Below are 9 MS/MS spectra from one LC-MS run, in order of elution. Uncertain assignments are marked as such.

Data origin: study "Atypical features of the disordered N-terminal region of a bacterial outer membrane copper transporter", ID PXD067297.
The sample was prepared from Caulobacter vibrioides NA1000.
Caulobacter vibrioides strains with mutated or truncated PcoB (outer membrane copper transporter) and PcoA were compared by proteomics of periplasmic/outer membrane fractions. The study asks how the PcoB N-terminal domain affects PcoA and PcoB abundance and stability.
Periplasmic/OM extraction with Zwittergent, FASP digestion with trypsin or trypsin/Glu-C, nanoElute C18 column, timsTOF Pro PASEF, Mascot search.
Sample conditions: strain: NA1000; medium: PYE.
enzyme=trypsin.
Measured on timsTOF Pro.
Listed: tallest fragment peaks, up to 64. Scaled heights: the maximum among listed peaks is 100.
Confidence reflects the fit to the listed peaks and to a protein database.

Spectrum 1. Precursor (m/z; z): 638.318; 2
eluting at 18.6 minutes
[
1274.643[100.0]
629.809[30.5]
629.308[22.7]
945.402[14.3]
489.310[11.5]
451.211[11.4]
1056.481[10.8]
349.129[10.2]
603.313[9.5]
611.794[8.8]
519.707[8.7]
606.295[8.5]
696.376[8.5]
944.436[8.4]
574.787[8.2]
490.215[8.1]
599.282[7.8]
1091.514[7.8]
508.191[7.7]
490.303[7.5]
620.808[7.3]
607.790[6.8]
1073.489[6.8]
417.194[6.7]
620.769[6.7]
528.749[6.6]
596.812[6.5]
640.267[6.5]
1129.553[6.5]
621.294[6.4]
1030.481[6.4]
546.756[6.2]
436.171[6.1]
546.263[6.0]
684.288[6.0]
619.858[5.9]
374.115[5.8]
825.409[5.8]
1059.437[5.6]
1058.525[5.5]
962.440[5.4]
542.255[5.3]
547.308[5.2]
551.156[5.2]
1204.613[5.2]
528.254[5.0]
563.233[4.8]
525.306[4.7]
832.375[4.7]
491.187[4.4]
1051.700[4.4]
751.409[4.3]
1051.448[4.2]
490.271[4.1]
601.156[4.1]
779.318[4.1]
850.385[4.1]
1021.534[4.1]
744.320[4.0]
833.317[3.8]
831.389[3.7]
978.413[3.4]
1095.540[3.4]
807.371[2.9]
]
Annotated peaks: 629.809 [precursor-NH3(2+)], 629.308 [precursor-H2O(2+)], 945.402 [b9], 451.211 [b4], 696.376 [y7], 1091.514 [y10], 1073.489 [y10-H2O], 546.263 [y10(2+)], 825.409 [y8], 1204.613 [y11], 525.306 [y5], 978.413 [y9]
Putative IDs:
1. ALIEENGGHIAK with an aluminium ion in place of three protons (+23.958 Da) (unlocalised) (confidence 90%)
Source protein: Small ribosomal subunit protein bS6 (rpsF, B8GVN6)
Protein positions: 28-39

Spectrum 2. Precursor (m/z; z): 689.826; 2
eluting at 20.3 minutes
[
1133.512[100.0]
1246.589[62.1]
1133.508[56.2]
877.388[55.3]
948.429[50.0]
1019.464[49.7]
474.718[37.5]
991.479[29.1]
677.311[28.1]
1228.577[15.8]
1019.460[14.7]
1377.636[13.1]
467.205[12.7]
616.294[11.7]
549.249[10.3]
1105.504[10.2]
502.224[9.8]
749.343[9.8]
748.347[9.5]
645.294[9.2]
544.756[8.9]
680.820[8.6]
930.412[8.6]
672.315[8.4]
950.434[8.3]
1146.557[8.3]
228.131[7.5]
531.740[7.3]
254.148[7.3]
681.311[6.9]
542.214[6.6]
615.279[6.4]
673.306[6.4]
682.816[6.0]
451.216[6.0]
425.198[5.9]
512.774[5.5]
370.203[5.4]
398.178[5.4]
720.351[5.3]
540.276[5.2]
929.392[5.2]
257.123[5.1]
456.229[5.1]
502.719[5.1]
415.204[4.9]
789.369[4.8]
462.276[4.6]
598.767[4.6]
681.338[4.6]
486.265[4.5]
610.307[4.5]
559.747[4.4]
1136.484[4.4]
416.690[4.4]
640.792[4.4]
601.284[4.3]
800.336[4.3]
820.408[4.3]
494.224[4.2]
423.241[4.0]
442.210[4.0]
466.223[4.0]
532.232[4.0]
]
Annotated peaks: 1246.589 [b11], 1133.508 [b10], 877.388 [b7], 948.429 [b8], 1019.464 [b9], 474.718 [b8(2+)], 677.311 [b5], 1228.577 [b11-H2O], 549.249 [b4], 748.347 [b6], 680.820 [precursor-H2O(2+)], 930.412 [b8-H2O], 1146.557 [y10], 681.311 [precursor-NH3(2+)], 720.351 [a6], 257.123 [int(AAN)]
Putative IDs:
1. TMMK(+57.02)QAEAANLN (confidence 70%)
2. something unlisted (confidence 30%)

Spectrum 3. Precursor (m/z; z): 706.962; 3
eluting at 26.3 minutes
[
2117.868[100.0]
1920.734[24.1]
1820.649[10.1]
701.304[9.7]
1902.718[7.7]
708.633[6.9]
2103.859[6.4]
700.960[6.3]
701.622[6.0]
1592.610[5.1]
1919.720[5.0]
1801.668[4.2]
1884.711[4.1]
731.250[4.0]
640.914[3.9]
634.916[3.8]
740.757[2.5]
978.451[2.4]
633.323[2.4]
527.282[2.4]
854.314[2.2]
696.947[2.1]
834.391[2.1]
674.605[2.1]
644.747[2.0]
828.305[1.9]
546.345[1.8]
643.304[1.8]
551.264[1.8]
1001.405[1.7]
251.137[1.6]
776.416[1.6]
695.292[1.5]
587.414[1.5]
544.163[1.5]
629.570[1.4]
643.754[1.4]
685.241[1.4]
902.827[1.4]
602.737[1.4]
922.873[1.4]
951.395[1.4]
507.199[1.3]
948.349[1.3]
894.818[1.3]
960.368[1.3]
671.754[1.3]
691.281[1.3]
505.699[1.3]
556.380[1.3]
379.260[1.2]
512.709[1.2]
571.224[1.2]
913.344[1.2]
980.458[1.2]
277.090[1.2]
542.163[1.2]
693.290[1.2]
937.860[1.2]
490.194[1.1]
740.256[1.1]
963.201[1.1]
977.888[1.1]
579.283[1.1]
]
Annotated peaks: 1920.734 [y20], 701.304 [precursor-NH3(3+)], 1902.718 [y20-H2O], 700.960 [precursor-H2O(3+)], 1592.610 [y17], 978.451 [y11], 633.323 [y6], 527.282 [b5], 854.314 [y18(2+)], 834.391 [y9], 1001.405 [y21-H2O(2+)], 902.827 [y19-NH3(2+)], 740.256 [y16(2+)]
Putative IDs:
1. VVVNDLGGSM(+15.99)DGSGGSSEAAQK with a calcium ion in place of two protons (+37.947 Da) (unlocalised) (confidence 40%)
2. something unlisted (confidence 60%)

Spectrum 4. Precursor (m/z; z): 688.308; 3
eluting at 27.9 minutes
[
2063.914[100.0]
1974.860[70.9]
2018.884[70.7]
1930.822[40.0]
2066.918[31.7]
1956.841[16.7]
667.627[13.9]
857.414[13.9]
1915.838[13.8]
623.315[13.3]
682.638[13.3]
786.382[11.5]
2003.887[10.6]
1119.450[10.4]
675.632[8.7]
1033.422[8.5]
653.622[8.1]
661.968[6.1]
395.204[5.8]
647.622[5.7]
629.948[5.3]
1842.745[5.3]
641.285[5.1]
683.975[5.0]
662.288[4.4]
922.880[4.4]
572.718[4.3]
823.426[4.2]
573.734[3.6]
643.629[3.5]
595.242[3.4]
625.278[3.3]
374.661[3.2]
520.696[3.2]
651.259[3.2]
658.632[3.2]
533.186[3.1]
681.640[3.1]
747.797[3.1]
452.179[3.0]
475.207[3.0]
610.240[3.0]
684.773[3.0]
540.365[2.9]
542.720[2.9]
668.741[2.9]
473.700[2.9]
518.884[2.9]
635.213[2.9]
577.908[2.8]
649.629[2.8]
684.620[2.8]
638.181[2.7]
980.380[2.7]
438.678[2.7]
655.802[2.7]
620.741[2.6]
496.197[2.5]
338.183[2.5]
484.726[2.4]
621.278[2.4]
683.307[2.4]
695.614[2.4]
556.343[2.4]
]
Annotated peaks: 857.414 [y7], 623.315 [y5], 682.638 [precursor-NH3(3+)], 786.382 [y6], 395.204 [y3], 595.242 [b10-NH3(2+)], 438.678 [b7(2+)], 338.183 [y2], 484.726 [y8-NH3(2+)]
Putative IDs:
1. LTRPEPETTQAYDLGYR plus an iron(III) ion in place of three protons (+52.911 Da), site not determined (confidence 40%)
2. something unlisted (confidence 60%)

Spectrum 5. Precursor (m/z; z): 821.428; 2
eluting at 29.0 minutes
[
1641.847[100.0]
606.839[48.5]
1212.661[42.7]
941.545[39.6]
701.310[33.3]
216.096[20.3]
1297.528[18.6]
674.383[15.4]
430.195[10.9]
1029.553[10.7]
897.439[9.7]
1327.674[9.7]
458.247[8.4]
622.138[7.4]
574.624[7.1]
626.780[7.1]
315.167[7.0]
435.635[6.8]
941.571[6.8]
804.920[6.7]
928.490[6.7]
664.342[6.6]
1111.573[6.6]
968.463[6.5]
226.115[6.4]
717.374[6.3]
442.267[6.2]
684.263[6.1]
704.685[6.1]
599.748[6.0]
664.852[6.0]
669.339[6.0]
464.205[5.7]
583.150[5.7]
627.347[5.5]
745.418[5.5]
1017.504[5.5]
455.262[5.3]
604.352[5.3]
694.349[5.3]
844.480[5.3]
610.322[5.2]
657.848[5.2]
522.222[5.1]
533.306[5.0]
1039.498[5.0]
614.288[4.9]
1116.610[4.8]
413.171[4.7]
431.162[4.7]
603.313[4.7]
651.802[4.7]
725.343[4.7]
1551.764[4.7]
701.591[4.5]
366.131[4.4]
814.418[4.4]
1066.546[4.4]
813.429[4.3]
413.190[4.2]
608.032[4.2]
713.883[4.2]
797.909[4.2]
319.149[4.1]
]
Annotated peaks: 1641.847 [precursor], 606.839 [y14(2+)], 1212.661 [y14], 941.545 [y11], 701.310 [b7], 216.096 [b2], 674.383 [y8], 430.195 [b4], 897.439 [b9], 1327.674 [y15], 315.167 [b3], 664.342 [y15(2+)], 968.463 [b10], 745.418 [y9], 844.480 [y10], 1039.498 [b11], 614.288 [b6], 413.171 [b4-NH3], 713.883 [y16(2+)]
Putative IDs:
1. SQVDPSSPVAAAATAAAK (confidence 99%)
Source protein: Lipoprotein (CCNA_01445, A0A0H3C6J5)
Protein positions: 31-48

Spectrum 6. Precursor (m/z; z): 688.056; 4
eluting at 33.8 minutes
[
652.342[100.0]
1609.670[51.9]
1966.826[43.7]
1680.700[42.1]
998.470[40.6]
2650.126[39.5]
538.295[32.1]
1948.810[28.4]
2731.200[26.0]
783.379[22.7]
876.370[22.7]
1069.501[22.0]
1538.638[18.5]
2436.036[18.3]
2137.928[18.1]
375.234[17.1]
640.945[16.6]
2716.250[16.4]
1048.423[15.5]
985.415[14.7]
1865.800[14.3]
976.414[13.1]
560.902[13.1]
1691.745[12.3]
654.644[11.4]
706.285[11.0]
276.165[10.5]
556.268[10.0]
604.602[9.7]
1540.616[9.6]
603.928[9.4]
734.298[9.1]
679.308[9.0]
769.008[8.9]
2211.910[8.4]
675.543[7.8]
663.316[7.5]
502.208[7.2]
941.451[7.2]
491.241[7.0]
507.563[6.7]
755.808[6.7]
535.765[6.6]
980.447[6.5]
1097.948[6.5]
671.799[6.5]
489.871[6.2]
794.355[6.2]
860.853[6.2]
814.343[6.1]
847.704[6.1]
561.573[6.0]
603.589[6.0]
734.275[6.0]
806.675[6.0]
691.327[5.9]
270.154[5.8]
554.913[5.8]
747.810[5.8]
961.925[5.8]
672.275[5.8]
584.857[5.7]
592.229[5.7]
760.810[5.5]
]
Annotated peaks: 652.342 [y5], 1609.670 [b16], 1966.826 [b21], 1680.700 [b17], 998.470 [y9], 2650.126 [y26], 538.295 [y4], 1948.810 [b21-H2O], 783.379 [y6], 1069.501 [y10], 1538.638 [b15], 2436.036 [y24], 375.234 [y3], 1865.800 [b20], 276.165 [y2], 556.268 [b5], 2211.910 [b23], 941.451 [y8], 980.447 [y9-H2O], 860.853 [y17(2+)]
Putative IDs:
1. VDVNQGTTDVDSPTAAAAGGTMNYVTR + a calcium ion in place of two protons (+37.947 Da) (site open) (confidence 90%)
Source protein: TonB-dependent receptor (CCNA_00210, A0A0H3C4Q2)
Protein positions: 142-168

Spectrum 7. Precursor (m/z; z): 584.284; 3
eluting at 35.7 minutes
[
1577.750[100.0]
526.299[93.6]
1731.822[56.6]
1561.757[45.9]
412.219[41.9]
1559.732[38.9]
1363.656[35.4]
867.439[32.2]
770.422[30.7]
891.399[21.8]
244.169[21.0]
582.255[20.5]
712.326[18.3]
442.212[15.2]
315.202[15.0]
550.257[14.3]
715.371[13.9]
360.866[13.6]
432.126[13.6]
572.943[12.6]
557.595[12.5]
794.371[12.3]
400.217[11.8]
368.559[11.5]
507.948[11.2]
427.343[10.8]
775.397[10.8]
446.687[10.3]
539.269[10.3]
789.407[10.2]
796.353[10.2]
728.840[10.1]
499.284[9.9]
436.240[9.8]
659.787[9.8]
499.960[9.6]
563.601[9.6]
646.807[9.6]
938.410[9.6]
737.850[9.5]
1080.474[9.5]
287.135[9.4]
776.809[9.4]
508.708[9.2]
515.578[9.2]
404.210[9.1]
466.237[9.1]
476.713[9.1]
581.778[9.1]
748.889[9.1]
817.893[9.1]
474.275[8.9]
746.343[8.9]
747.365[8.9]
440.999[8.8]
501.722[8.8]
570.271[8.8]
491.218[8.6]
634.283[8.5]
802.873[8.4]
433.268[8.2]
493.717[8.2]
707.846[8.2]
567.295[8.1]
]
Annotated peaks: 526.299 [y5], 412.219 [y4-NH3], 1363.656 [y13], 867.439 [y8-NH3], 770.422 [y7], 244.169 [y2], 315.202 [y3], 646.807 [y12(2+)], 737.850 [y15-NH3(2+)], 1080.474 [y10], 287.135 [int(ASGA)]
Putative IDs:
1. TASGAALVDGNPFPNAPK plus an aluminium ion in place of three protons (+23.958 Da), site not determined (confidence 40%)
2. something unlisted (confidence 60%)

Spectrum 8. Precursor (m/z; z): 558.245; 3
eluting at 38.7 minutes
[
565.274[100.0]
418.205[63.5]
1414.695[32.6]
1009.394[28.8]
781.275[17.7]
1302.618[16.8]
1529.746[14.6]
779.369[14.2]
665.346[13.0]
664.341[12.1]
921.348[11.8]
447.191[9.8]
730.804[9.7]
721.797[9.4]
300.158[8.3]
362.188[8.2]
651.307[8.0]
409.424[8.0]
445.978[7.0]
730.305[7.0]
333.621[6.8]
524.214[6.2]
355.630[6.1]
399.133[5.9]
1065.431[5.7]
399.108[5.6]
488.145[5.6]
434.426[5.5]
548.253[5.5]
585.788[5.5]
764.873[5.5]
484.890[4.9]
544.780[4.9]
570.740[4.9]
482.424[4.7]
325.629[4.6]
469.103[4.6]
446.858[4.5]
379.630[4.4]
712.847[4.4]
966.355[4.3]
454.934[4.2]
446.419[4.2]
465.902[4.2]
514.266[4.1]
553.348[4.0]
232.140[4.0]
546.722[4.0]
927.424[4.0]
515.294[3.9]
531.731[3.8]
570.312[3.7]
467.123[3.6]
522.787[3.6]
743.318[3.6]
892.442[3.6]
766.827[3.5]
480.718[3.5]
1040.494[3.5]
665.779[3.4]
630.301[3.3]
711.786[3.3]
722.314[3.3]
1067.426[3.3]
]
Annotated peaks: 565.274 [y5], 418.205 [y4], 1009.394 [b9], 781.275 [b7], 779.369 [y7], 664.341 [y6], 300.158 [int(AID)], 548.253 [y5-NH3], 232.140 [y2], 892.442 [y8]
Putative IDs:
1. TLQNAEAIDVFGEGR with an iron(III) ion in place of three protons (+52.911 Da) (unlocalised) (confidence 40%)
2. something unlisted (confidence 60%)

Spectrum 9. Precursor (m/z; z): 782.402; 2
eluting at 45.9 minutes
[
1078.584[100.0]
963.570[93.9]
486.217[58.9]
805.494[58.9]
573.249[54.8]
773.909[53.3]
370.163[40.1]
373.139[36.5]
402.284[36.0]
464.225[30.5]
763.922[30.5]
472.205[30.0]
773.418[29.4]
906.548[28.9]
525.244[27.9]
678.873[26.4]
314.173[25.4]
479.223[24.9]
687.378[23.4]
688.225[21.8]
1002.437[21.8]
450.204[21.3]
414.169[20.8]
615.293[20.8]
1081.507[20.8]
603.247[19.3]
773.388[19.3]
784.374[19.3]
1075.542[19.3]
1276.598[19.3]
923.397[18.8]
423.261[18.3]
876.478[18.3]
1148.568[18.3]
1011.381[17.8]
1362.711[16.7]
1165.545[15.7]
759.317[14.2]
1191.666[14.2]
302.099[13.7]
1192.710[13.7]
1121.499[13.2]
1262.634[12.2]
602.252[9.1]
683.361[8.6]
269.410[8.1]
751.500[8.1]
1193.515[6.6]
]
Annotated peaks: 1078.584 [y9], 963.570 [y8], 486.217 [b5], 805.494 [y6], 373.139 [b4], 906.548 [y7], 314.173 [int(EAL)], 687.378 [y12-H2O(2+)], 773.388 [precursor-H2O(2+)], 1276.598 [b12], 759.317 [b8], 1191.666 [y10], 302.099 [b3]
Putative IDs:
1. N(+0.98)GEALDGTQYILIR (confidence 95%)
Source protein: Large ribosomal subunit protein bL9 (rplI, B8GVN4)
Protein positions: 68-81